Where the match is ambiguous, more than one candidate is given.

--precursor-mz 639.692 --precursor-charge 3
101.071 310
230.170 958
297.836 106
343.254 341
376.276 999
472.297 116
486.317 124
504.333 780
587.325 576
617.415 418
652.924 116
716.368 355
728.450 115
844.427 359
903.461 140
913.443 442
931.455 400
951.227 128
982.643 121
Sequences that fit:
1) (tmt)-IEDEQSLGAQLQK(tmt) (very strong, 99%)
Bonds covered: 9 of 12
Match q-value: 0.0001
Order taken from the database: L7-Q10
Peaks accounted for:
101.071: imm. Q
230.170: whole tag
343.254: b1
376.276: y1
472.297: b2
504.333: y2
587.325: b3
617.415: y3
716.368: b4
728.450: y4-17
844.427: b5
903.461: a6
913.443: b6-18
931.455: b6

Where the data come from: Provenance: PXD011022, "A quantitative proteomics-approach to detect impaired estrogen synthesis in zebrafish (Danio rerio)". The sample was prepared from Danio rerio. Protease: trypsin. Instrument: Q Exactive.